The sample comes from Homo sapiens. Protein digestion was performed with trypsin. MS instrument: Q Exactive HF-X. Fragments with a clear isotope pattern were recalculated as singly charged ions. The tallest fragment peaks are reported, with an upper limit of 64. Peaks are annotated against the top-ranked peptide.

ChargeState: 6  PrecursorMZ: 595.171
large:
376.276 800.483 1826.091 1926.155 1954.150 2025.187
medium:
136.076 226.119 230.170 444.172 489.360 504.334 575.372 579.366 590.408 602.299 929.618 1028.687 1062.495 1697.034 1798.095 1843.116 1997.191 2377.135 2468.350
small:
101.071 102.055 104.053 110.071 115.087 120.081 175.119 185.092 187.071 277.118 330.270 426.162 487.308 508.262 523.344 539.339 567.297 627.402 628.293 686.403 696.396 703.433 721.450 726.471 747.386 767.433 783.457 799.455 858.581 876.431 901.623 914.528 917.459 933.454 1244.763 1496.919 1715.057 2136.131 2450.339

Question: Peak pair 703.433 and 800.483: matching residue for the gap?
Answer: The observed gap, 97.050, agrees with the residue mass of proline (P), 97.053.

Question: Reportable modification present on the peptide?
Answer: Yes, the peptide carries a TMT 6/10/11-plex tag on the N-terminus, a TMT 6/10/11-plex tag on K2 and a TMT 6/10/11-plex tag on K28.

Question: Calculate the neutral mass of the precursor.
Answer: 3564.982 Da, i.e. (m/z − 1.00728) × 6.

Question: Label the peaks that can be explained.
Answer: 376.28 is y1, 504.33 is y2, 575.37 is y3, 703.43 is y4, 800.48 is y5, 914.53 is y6, 858.58 is b4, 929.62 is b5, 1028.69 is b6, 579.37 is b7(2+), 1244.76 is b8, 1826.09 is b13, 1954.15 is b14, 2025.19 is b15, 2468.35 is b20, 487.31 is y2-NH3, 686.40 is y4-NH3, 783.46 is y5-NH3, 1496.92 is b10-NH3, 2450.34 is b20-H2O, 901.62 is a5, 1798.10 is a13, 1926.16 is a14, 1997.19 is a15, 185.09 is PS internal, 226.12 is PQ internal, 444.17 is PSGSD internal, 101.07 is immonium Q, 102.06 is immonium E, 230.17 is intact tag

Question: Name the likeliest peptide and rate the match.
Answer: (tmt)-LK(tmt)ASAVESLRPSQQAPSGSDLANPQAQK(tmt)
Estimated confidence: 99%

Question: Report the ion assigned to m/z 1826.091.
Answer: It is b13 at m/z 1826.091: the first 13 residues (LKASAVESLRPSQ), charge 1+.

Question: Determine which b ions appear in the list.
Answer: b4, b5, b6, b7, b8, b13, b14, b15 and b20.